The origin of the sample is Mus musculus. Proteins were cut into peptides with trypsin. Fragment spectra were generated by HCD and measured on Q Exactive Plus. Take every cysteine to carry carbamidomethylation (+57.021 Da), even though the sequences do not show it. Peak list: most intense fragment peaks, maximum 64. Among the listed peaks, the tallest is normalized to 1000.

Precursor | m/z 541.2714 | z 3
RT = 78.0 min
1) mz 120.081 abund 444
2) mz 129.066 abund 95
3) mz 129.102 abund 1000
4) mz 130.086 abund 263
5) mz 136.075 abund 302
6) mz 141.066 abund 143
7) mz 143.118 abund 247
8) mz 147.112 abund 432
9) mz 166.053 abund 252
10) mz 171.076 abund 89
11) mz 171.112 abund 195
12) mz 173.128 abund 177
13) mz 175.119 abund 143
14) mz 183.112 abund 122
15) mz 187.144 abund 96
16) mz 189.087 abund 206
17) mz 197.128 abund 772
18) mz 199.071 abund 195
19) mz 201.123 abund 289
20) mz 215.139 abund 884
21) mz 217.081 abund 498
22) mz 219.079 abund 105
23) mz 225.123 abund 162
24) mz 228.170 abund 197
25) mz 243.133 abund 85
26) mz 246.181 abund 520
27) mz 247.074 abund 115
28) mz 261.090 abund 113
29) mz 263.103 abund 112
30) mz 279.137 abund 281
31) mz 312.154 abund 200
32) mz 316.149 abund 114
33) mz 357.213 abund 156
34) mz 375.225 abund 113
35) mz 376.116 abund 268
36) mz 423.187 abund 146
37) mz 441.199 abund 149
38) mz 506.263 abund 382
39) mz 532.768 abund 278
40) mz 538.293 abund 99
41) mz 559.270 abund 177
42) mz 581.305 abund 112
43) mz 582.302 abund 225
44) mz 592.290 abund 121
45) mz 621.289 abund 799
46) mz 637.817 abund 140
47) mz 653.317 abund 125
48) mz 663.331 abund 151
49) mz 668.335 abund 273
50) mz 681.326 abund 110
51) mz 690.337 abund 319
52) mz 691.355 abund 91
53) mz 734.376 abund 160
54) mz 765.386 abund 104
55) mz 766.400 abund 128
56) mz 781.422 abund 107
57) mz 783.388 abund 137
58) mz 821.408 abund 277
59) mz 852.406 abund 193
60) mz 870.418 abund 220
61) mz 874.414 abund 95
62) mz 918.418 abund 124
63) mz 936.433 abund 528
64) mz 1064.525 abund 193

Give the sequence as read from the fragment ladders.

A precursor at m/z 541.2714 with charge 3+ means a neutral mass of 1620.792 Da.

y series | from C-terminus | start H2O + H+ (19.018):
y1 147.112: +128.094 = K
y2 246.181: +99.069 = V
y3 375.225: +129.044 = E
y4 506.263: +131.038 = M
y5 621.289: +115.026 = D
y6 734.376: +113.087 = L/I
y7 821.408: +87.032 = S
y8 936.433: +115.025 = D
y9 1064.525: +128.092 = K
Remaining mass between the last y ion and MH+: 557.27 = a gap that this step does not resolve

Together the steps give [gap 557.27]KDSLDMEVK, with each open stretch written as its mass. L = Leu or Ile.

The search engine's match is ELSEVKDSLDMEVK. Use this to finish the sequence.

557.27 Da is ELSEV, whose residues add up to 557.270.
Its calculated mass is 1620.792 Da, and the precursor gives 1620.792.

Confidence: very strong
Identified fragments: 129.102 y1-H2O, 130.086 y1-NH3, 147.112 y1, 173.128 int(LS-CO), 183.112 int(LS-H2O), 189.087 int(SE-CO), 199.071 int(SE-H2O), 201.123 int(LS), 215.139 a2, 217.081 int(SE), 219.079 int(DM-CO), 225.123 b2-H2O, 228.170 y2-H2O, 243.133 b2, 246.181 y2, 247.074 int(DM), 261.090 int(ME), 312.154 b3-H2O, 316.149 int(SEV), 357.213 y3-H2O, 375.225 y3, 376.116 int(DME), 441.199 b4-H2O, 506.263 y4, 532.768 y9++, 582.302 y10++, 621.289 y5, 637.817 y11-H2O++, 681.326 y12-H2O++, 690.337 y12++, 734.376 y6, 783.388 b7-H2O, 821.408 y7, 870.418 b8-H2O, 918.418 y8-H2O, 936.433 y8, 1064.525 y9